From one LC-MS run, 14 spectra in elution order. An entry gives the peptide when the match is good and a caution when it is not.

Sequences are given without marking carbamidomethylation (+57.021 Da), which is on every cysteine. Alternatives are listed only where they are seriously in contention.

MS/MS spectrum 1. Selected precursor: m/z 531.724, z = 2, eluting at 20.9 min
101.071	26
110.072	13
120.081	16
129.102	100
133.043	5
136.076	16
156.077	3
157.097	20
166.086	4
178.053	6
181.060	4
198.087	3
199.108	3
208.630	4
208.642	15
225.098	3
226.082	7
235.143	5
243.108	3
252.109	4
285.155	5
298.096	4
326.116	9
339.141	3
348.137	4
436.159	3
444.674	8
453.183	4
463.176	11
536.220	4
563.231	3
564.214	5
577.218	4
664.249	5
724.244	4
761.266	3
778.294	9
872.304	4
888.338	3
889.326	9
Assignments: y_1 +F at 166.086, y_2 +C at 326.116, y_3 +H at 463.176, y_4 +N at 577.218, y_5 +S at 664.249, y_6 +N at 778.294, b_2 +GV at 157.097, b_3 +Q at 285.155, y_6-NH3 at 761.266, y_7-H2O at 888.338, y_7-NH3 at 889.326, y_7-H2O++ at 444.674, a_2 at 129.102, internal QN at 243.108, internal NH at 252.109, internal HC at 298.096, internal SNH at 339.141, internal NSNH at 453.183, Imm-Q at 101.071, Imm-H at 110.072, Imm-F at 120.081, Imm-C(cam) at 133.043
Assignment: GVQNSNHCF (confidence 0.99)
Neutral mass: 1061.433 Da

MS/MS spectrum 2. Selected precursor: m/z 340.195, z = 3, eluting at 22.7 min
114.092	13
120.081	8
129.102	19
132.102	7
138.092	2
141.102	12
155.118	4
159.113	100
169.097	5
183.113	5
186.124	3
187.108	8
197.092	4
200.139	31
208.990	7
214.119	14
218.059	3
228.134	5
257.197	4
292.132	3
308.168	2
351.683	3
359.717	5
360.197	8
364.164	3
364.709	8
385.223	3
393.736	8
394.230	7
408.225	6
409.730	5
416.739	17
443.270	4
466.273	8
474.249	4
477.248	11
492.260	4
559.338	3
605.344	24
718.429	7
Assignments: y_1 +L at 132.102, y_2 +C at 292.132, y_4 +KG at 477.248, y_5 +K at 605.344, y_6 +I at 718.429, y_6++ at 359.717, y_7++ +N at 416.739, y_8++ +V at 466.273, b_2 +SV at 187.108, y_1-H2O at 114.092, y_7-NH3++ at 408.225, b_2-H2O at 169.097, a_2 at 159.113, internal KG at 186.124, internal NI-CO at 200.139, internal VN at 214.119, internal GC at 218.059, internal NI at 228.134, internal KK at 257.197, internal KKGC at 474.249
Assignment: SVNIKKGCL (confidence 0.99)
Neutral mass: 1017.563 Da

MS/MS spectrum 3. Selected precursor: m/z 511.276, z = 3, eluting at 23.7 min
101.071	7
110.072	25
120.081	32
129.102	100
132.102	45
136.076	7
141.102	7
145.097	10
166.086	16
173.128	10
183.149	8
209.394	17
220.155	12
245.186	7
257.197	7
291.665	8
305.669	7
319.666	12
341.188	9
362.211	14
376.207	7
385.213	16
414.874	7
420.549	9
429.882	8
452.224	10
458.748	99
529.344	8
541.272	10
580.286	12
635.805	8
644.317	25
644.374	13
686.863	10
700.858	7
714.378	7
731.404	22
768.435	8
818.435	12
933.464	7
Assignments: y_1 +L at 132.102, y_2 +L at 245.186, y_4 +RQ at 529.344, y_5 +D at 644.374, y_6 +S at 731.404, y_7 +S at 818.435, y_8 +D at 933.464, b_2 +KK at 257.197, b_2++ at 129.102, b_6 at 714.378, b_10++ at 580.286, b_11++ +Q at 644.317, b_12++ +L at 700.858, b_5-NH3++ at 291.665, b_11-NH3++ at 635.805, Imm-Q at 101.071
Assignment: KKNLDDSSDRQLL (confidence 0.99)
Neutral mass: 1530.806 Da

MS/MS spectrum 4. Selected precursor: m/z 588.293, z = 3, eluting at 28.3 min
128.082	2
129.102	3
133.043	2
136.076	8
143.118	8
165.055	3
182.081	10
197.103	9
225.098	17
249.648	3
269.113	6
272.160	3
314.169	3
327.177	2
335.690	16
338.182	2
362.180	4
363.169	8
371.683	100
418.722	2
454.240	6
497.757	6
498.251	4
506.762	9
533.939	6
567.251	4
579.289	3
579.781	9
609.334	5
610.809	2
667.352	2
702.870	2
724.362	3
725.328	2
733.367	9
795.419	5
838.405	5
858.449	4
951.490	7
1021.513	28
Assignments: y_1 +Y at 182.081, y_6 at 795.419, y_8 +PE at 1021.513, b_4++ at 249.648, b_5++ +E at 314.169, b_6++ +D at 371.683, b_6-NH3 at 725.328, b_6-NH3++ at 363.169, b_10-NH3++ at 610.809, b_11-NH3++ at 667.352, b_12-NH3++ at 702.870, Imm-C(cam) at 133.043, Imm-Y at 136.076
Assignment: RNAREDPELRIACY (confidence 0.90)
Neutral mass: 1761.857 Da

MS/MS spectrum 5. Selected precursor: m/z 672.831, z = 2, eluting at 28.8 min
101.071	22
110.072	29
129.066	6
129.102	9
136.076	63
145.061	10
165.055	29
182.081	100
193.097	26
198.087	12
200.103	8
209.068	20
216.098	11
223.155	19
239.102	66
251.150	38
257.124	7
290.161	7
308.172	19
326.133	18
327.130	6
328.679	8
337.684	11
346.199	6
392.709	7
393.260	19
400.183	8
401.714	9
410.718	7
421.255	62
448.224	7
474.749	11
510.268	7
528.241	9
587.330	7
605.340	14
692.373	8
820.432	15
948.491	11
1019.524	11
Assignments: y_1 +Y at 182.081, y_2 +G at 239.102, y_3 +S at 326.133, b_2 +HL at 251.150, b_3 +G at 308.172, b_4 +L at 421.255, b_6 +PS at 605.340, b_7 +S at 692.373, b_8 +Q at 820.432, b_8++ at 410.718, b_9 +Q at 948.491, b_9++ at 474.749, b_10 +A at 1019.524, b_10++ at 510.268, b_3-H2O at 290.161, b_6-H2O at 587.330, b_7-H2O++ at 337.684, b_8-H2O++ at 401.714, a_2 at 223.155, a_4 at 393.260, internal SG at 145.061, internal SQ-H2O at 198.087, internal QA at 200.103, internal SQ at 216.098, internal QQ at 257.124, internal PSSQ at 400.183, internal PSSQQ at 528.241, Imm-Q at 101.071, Imm-H at 110.072, Imm-Y at 136.076
Assignment: HLGLPSSQQASGY (confidence 0.99)
Neutral mass: 1343.647 Da

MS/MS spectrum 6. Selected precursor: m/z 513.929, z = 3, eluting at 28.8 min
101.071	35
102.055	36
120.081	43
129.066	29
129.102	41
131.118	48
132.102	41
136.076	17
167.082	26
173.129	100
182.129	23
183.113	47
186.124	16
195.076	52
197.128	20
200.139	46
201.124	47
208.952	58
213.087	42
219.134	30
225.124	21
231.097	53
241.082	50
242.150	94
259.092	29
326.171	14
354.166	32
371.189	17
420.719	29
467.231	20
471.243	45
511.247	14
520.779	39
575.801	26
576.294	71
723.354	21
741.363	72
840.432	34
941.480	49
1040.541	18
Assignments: y_1 +L at 132.102, y_2 +S at 219.134, y_7 at 741.363, y_7++ at 371.189, y_8 +V at 840.432, y_8++ at 420.719, y_9 +T at 941.480, y_9++ at 471.243, y_10 +V at 1040.541, y_10++ at 520.779, b_2 +EE at 259.092, y_2-H2O at 201.124, y_7-H2O at 723.354, y_11-H2O++ at 575.801, y_11-NH3++ at 576.294, b_2-H2O at 241.082, b_3-H2O at 354.166, a_1 at 102.055, a_2 at 231.097, internal LQ at 242.150, Imm-Q at 101.071
Assignment: EELQVTVGRHGDSL (confidence 0.99)
Taxon: Homo sapiens
Neutral mass: 1538.765 Da

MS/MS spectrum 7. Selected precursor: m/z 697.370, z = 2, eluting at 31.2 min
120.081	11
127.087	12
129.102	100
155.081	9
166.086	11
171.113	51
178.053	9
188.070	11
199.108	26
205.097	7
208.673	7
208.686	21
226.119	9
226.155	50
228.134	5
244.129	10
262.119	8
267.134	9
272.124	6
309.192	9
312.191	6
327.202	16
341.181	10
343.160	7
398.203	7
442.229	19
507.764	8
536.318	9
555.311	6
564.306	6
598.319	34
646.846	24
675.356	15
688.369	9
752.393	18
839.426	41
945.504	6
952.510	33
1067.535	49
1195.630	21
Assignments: y_1 +F at 166.086, y_2 +T at 267.134, y_4 +RI at 536.318, y_6 +SE at 752.393, y_7 +S at 839.426, y_8 +L at 952.510, y_9 +D at 1067.535, y_10 +K at 1195.630, y_10++ at 598.319, y_11++ +P at 646.846, b_2 +TP at 199.108, b_3 +K at 327.202, b_4 +D at 442.229, b_5 +L at 555.311, b_9++ at 507.764, b_10++ +I at 564.306, b_3-H2O at 309.192, a_2 at 171.113, precursor-H2O++ at 688.369, internal PK at 226.155, internal KD at 244.129, internal PKD at 341.181, Imm-F at 120.081
Assignment: TPKDLSSERITF (confidence 0.99)
Neutral mass: 1392.725 Da

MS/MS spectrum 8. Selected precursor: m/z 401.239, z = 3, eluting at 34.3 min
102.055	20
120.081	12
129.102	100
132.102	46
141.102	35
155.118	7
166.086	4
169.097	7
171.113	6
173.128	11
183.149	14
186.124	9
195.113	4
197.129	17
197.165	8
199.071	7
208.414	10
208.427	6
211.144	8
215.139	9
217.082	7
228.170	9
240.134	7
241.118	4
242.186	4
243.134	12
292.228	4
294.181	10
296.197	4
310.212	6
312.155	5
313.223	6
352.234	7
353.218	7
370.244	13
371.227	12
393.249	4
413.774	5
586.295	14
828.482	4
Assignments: y_1 +L at 132.102, b_3 +KEI at 371.227, y_2-H2O at 243.134, b_2-H2O at 240.134, b_2-NH3 at 241.118, b_3-H2O at 353.218, Imm-E at 102.055
Assignment: KEIKIEISEL (confidence 0.60)
Neutral mass: 1200.695 Da

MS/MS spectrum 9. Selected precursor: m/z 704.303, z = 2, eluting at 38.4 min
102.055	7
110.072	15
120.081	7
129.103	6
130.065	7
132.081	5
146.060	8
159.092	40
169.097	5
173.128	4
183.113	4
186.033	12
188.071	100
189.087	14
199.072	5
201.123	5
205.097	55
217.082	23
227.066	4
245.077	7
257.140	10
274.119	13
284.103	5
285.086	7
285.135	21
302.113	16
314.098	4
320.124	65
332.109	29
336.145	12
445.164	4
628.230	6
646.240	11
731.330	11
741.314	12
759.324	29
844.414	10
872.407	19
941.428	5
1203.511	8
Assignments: y_1 +W at 205.097, y_2 +D at 320.124, b_2 +HF at 285.135, b_3 +C at 445.164, b_6 +GGS at 646.240, b_7 +L at 759.324, b_8 +I at 872.407, b_11 +SED at 1203.511, y_2-H2O at 302.113, b_6-H2O at 628.230, b_7-H2O at 741.314, b_9-H2O at 941.428, a_2 at 257.140, a_7 at 731.330, a_8 at 844.414, internal SL-CO at 173.128, internal SL-H2O at 183.113, internal SE-CO at 189.087, internal SE-H2O at 199.072, internal SL at 201.123, internal SE at 217.082, internal ED-H2O at 227.066, internal ED at 245.077, internal SED-H2O at 314.098, internal SED at 332.109, Imm-E at 102.055, Imm-H at 110.072, Imm-F at 120.081, Imm-W at 159.092
Assignment: HFCGGSLISEDW (confidence 0.99)
Taxon: Bos taurus
Neutral mass: 1406.591 Da

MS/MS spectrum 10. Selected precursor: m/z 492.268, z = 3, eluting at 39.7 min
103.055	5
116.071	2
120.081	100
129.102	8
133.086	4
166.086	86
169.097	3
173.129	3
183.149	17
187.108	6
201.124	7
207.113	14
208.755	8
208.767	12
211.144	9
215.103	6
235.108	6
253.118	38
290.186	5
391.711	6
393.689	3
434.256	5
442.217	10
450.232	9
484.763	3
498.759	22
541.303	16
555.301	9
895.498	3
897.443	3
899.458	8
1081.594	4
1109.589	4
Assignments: y_1 +F at 166.086, y_2 +S at 253.118, b_2 +VD at 215.103, b_7++ at 393.689, b_8 +L at 899.458, b_8++ at 450.232, b_9++ +P at 498.759, b_10 +I at 1109.589, b_10++ at 555.301, y_2-H2O at 235.108, a_2 at 187.108, a_10 at 1081.594, internal LS-CO at 173.129, internal LP-CO at 183.149, internal LS at 201.124, internal LP at 211.144, Imm-F at 120.081
Assignment: VDKGDRDLPILSF (confidence 0.99)
Neutral mass: 1473.782 Da

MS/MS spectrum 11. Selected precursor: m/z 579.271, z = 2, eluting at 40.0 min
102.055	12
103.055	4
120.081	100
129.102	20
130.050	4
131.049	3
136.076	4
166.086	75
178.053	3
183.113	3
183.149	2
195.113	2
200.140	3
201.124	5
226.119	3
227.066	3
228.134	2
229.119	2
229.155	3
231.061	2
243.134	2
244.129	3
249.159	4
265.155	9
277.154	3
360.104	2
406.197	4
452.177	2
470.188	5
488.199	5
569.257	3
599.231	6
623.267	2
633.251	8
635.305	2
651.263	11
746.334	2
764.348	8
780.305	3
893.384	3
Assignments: y_1 +F at 166.086, y_2 +V at 265.155, b_1 +(+42.01)-S at 130.050, b_3 +DD at 360.104, b_4 +K at 488.199, b_5 +Y at 651.263, b_6 +I at 764.348, b_7 +E at 893.384, b_2-H2O at 227.066, b_4-H2O at 470.188, b_5-H2O at 633.251, b_6-H2O at 746.334, a_1 at 102.055, a_5 at 623.267, internal EV-CO at 201.124, internal EV at 229.119, internal DD at 231.061, internal IE at 243.134, internal DK at 244.129, internal YI-CO at 249.159, internal YI at 277.154, internal YIE at 406.197, Imm-F at 120.081, Imm-Y at 136.076
Assignment: (+42.01)-SDDKYIEVF (confidence 0.99)
Neutral mass: 1156.527 Da

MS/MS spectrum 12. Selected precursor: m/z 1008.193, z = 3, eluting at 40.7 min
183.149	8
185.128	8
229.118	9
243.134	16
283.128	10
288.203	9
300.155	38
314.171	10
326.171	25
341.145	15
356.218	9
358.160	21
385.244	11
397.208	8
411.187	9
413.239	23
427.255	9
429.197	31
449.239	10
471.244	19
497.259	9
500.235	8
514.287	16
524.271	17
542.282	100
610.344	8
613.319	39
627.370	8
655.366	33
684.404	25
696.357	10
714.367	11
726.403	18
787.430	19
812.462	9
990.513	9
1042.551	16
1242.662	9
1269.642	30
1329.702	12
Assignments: y_2 +RL at 288.203, y_6 at 684.404, y_7 +Q at 812.462, y_9 +TE at 1042.551, y_11 +SL at 1242.662, y_12 +S at 1329.702, b_7 at 787.430, b_12 at 1269.642, y_11-NH3++ at 613.319, internal EGI at 300.155, internal PID at 326.171, internal PQD at 341.145, internal APID at 397.208
Assignment: RLLSSETPQDAAPIDVSSLTEQPEGIRL (confidence 0.90)
Neutral mass: 3021.557 Da

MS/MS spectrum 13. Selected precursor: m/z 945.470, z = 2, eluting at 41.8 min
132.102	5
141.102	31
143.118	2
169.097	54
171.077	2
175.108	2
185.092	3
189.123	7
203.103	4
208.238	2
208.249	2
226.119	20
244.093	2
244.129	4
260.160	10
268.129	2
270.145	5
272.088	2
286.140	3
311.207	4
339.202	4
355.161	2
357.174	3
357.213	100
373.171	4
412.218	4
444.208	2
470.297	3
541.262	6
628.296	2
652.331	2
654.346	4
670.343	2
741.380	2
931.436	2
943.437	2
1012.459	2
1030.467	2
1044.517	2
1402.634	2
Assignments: y_1 +L at 132.102, y_2 +G at 189.123, y_3 +A at 260.160, y_4 +P at 357.213, y_5 +L at 470.297, b_2 +TT at 203.103, b_9 at 931.436, b_10 +L at 1044.517, y_4-H2O at 339.202, y_7-H2O at 654.346, y_8-H2O at 741.380, b_2-H2O at 185.092, b_3-H2O at 286.140, b_4-H2O at 373.171, b_7-H2O at 670.343, b_14-H2O at 1402.634, a_2 at 175.108, internal PA-CO at 141.102, internal PA at 169.097, internal PAG at 226.119, internal NE at 244.093, internal LNE at 357.174, internal PSLN at 412.218, internal SLNE at 444.208, internal PSLNE at 541.262
Assignment: TTTSPSLNELSSDSLPAGL (confidence 0.90)
Neutral mass: 1888.925 Da

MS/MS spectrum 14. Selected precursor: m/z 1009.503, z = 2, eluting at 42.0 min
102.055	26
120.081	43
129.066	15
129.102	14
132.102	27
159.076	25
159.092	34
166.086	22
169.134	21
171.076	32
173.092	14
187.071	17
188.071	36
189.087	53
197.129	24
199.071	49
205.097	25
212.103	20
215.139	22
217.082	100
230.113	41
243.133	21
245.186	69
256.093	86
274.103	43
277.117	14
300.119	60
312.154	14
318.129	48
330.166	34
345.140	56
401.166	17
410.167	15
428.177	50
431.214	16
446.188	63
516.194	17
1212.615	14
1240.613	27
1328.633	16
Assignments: y_1 +L at 132.102, y_2 +L at 245.186, b_2 +DT at 217.082, b_3 +G at 274.103, b_4 +A at 345.140, b_5 +T at 446.188, b_12 at 1240.613, b_2-H2O at 199.071, b_3-H2O at 256.093, b_5-H2O at 428.177, a_2 at 189.087, a_12 at 1212.615, internal GA at 129.066, internal TG at 159.076, internal PV-CO at 169.134, internal AT at 173.092, internal PV at 197.129, internal TGA-H2O at 212.103, internal EL-CO at 215.139, internal TGA at 230.113, internal EL at 243.133, internal SET-H2O at 300.119, internal LSE-H2O at 312.154, internal SET at 318.129, internal LSE at 330.166, internal LSET at 431.214, Imm-E at 102.055
Assignment: DTGATPVEREALSETSELL (confidence 0.90)
Neutral mass: 2016.991 Da

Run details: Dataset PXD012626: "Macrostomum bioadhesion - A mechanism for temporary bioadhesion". Organism: Macrostomum lignano. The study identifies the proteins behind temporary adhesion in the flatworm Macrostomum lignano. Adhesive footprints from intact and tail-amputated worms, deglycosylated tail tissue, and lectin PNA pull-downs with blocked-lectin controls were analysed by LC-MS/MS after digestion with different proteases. Recorded for this sample: strain: DV1; material: adhesive footprints. Enzyme used for proteolysis: chymotrypsin. MS instrument: Q Exactive | fragmentation: HCD.